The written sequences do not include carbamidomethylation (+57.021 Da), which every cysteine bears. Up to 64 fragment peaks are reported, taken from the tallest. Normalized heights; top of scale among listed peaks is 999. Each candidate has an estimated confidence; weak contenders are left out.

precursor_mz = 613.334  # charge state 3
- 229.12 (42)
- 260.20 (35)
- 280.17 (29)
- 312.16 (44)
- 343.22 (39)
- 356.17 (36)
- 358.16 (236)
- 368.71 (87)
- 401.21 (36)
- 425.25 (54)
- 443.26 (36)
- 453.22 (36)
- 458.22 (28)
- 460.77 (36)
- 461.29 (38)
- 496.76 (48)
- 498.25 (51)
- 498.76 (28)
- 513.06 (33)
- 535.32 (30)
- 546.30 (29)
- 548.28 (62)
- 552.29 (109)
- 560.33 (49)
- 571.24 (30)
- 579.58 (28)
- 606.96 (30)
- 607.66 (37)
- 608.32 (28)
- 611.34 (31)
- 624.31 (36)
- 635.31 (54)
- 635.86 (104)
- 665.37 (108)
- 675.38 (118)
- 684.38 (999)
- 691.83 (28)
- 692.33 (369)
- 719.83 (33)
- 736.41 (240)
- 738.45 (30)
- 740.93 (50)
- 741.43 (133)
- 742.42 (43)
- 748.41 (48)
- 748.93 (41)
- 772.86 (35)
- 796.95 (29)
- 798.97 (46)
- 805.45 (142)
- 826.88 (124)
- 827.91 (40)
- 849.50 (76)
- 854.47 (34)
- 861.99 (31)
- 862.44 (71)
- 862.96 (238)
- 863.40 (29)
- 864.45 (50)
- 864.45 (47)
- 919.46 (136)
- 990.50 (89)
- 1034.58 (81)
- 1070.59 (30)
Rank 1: IDEIPSLAFDHNLILK (90%)
Molecular formula: C85H136N20O25
Calculated mass: 1836.9985 Da
Matched intensity: 40%
Backbone bonds with an ion: 7 of 15
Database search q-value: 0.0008
Measured neutral mass: 1836.980 Da
Explained peaks:
- 229.12 (42) (b(2))
- 260.20 (35) (y(2))
- 280.17 (29) (unassigned)
- 312.16 (44) (unassigned)
- 343.22 (39) (unassigned)
- 356.17 (36) (unassigned)
- 358.16 (236) (b(3))
- 368.71 (87) (unassigned)
- 401.21 (36) (unassigned)
- 425.25 (54) (unassigned)
- 443.26 (36) (unassigned)
- 453.22 (36) (unassigned)
- 458.22 (28) (unassigned)
- 460.77 (36) (unassigned)
- 461.29 (38) (unassigned)
- 496.76 (48) (unassigned)
- 498.25 (51) (unassigned)
- 498.76 (28) (unassigned)
- 513.06 (33) (unassigned)
- 535.32 (30) (unassigned)
- 546.30 (29) (unassigned)
- 548.28 (62) (unassigned)
- 552.29 (109) (unassigned)
- 560.33 (49) (unassigned)
- 571.24 (30) (unassigned)
- 579.58 (28) (unassigned)
- 606.96 (30) (unassigned)
- 607.66 (37) (precursor-17(3+))
- 608.32 (28) (unassigned)
- 611.34 (31) (unassigned)
- 624.31 (36) (unassigned)
- 635.31 (54) (unassigned)
- 635.86 (104) (y(11)(2+))
- 665.37 (108) (unassigned)
- 675.38 (118) (y(12)-18(2+))
- 684.38 (999) (y(12)(2+))
- 691.83 (28) (unassigned)
- 692.33 (369) (unassigned)
- 719.83 (33) (unassigned)
- 736.41 (240) (unassigned)
- 738.45 (30) (unassigned)
- 740.93 (50) (y(13)(2+))
- 741.43 (133) (unassigned)
- 742.42 (43) (unassigned)
- 748.41 (48) (unassigned)
- 748.93 (41) (unassigned)
- 772.86 (35) (unassigned)
- 796.95 (29) (y(14)-17(2+))
- 798.97 (46) (unassigned)
- 805.45 (142) (y(14)(2+))
- 826.88 (124) (unassigned)
- 827.91 (40) (unassigned)
- 849.50 (76) (unassigned)
- 854.47 (34) (unassigned)
- 861.99 (31) (unassigned)
- 862.44 (71) (unassigned)
- 862.96 (238) (y(15)(2+))
- 863.40 (29) (unassigned)
- 864.45 (50) (unassigned)
- 864.45 (47) (unassigned)
- 919.46 (136) (unassigned)
- 990.50 (89) (unassigned)
- 1034.58 (81) (unassigned)
- 1070.59 (30) (y(9))
Probably co-isolated: FHAPVIAIAGGLGSFEPR/3 at m/z 613.67, with b(3) 356.17, y(3) 401.21, b(4) 453.22, y(4) 548.28, b(5) 552.29, y(5) 635.31, b(6) 665.37, y(6) 692.33, b(7) 736.41, b(8) 849.50, y(8) 862.44, y(9) 919.46, y(10) 990.50, b(11) 1034.58

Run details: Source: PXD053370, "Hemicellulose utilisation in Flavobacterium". Sample origin: Flavobacterium sp. F52. Sample conditions: material: whole cells; medium: minimal A medium with glucose. Enzyme: trypsin. The mass spectrometer used for acquisition was Orbitrap Fusion.